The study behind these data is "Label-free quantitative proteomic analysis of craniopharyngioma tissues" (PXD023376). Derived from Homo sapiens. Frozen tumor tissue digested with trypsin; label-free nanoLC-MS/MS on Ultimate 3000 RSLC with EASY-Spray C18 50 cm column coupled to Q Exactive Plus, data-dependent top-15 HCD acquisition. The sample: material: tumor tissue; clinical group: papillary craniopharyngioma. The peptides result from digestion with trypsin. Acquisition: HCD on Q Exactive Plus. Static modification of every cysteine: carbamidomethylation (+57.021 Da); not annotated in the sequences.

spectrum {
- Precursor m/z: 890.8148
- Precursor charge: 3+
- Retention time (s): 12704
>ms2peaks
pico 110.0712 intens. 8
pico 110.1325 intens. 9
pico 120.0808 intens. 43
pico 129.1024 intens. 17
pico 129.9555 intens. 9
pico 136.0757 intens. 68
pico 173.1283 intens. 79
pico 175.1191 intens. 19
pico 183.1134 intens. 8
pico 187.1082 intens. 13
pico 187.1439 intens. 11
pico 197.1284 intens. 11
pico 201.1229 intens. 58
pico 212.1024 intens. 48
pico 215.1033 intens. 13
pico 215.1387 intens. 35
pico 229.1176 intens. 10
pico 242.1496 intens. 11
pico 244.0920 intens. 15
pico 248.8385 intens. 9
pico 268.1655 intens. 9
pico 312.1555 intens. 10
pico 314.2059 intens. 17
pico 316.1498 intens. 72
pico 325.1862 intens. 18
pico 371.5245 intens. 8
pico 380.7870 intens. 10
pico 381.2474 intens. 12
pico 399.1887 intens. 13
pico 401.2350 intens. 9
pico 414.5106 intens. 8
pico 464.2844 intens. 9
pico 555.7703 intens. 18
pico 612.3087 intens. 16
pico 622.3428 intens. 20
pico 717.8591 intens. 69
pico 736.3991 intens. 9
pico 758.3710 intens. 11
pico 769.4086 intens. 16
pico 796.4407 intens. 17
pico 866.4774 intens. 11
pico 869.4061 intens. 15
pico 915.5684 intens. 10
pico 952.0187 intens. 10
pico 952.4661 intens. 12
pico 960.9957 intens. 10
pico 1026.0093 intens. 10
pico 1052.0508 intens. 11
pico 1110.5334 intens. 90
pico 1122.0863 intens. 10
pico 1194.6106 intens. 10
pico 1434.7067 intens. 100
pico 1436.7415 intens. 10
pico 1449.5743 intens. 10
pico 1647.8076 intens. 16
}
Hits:
1) SLDLTGPLLLGGVPNLPEDFPVHNR | 90%
PTMs: none
Chemical formula: C121H192N32O36
Cleavages seen: 9 of 24
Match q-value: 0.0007
Source protein: Cadherin EGF LAG seven-pass G-type receptor 1 (CELSR1, Q9NYQ6)
Location: 1591-1615
Protein's organism: Homo sapiens
Order not shown by the fragments: S1-L2, L4-L10, G11-V13, P14-N15, P17-D19, P21-N24
Peak labels: 175.1191 y1 | 622.3428 y5 | 769.4086 y6 | 1110.5334 y9 | 555.7703 y9²⁺ | 612.3087 y10²⁺ | 1434.7067 y12 | 717.8591 y12²⁺ | 1647.8076 y15 | 201.1229 b2 | 316.1498 b3 | 183.1134 b2-H2O | 173.1283 a2 | 187.1439 internal-LT-CO | 197.1284 internal-VP | 212.1024 internal-PN | 215.1387 internal-LT | 229.1176 internal-LD | 268.1655 internal-GPL | 325.1862 internal-PNL | 381.2474 internal-GPLL | 110.0712 immonium H | 120.0808 immonium F